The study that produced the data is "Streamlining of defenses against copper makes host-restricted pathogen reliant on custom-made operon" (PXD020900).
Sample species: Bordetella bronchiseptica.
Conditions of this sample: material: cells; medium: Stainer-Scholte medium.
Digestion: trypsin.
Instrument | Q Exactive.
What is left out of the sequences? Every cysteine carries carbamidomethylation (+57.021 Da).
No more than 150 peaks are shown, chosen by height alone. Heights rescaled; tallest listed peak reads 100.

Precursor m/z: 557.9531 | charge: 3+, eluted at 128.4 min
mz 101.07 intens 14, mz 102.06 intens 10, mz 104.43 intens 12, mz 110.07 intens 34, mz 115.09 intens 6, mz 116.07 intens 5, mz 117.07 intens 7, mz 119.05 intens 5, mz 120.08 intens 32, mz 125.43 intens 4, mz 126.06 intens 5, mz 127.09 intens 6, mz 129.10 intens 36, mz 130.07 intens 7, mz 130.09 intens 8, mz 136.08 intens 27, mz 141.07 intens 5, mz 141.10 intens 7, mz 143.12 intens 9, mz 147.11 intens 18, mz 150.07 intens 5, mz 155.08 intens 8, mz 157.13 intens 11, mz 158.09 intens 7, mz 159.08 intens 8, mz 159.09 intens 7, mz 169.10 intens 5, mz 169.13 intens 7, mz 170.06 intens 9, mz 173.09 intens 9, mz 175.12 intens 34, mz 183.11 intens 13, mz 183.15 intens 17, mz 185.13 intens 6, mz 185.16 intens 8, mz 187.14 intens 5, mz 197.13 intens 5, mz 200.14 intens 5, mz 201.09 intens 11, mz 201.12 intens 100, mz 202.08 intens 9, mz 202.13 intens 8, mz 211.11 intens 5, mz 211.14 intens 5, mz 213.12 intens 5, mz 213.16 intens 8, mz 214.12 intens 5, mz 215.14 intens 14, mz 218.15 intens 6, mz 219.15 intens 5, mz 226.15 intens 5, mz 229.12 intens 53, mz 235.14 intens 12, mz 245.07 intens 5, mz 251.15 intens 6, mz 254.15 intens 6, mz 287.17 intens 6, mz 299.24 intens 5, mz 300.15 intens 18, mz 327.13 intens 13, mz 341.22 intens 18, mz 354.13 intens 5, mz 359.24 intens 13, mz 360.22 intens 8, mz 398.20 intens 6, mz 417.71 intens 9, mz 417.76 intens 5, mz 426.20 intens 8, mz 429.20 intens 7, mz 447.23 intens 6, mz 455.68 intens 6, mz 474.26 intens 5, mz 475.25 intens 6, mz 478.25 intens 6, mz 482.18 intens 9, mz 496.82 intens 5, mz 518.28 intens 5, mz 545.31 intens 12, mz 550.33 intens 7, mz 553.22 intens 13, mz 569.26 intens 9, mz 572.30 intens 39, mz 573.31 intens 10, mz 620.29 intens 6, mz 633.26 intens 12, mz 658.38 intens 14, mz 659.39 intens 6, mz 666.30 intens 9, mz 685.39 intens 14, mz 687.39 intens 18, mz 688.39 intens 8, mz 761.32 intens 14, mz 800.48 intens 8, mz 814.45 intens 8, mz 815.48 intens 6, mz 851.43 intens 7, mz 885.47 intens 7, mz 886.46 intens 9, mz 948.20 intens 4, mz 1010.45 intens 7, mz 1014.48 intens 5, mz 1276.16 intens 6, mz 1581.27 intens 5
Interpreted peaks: y_1 (175.12), y_3 (359.24), y_4 (474.26), y_5 (545.31), y_6 (658.38), b_5 (633.26), b_6 (761.32), b_9 (1014.48), y_1-NH3 (158.09), imm(Q) (101.07), y_6 iso1 (659.39)
Plausible peptides:
- M[+15.9949]RVDDQPGVLADIAR: 0.90
Theoretical neutral mass: 1670.8410 Da
Mass error: -2.1 ppm
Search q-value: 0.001
Organism: Bordetella bronchiseptica
Neutral mass: 1670.837 Da
Order not shown by the fragments: M1-D5, P7-V9, I13-A14
Probable co-eluting peptide: DLAEIPDNVK (2+), giving y_1 (147.11), b_2 (229.12), b_3 (300.15), y_3 (360.22), b_4 (429.20), y_4 (475.25), y_5 (572.30), y_6 (685.39), y_8 (885.47)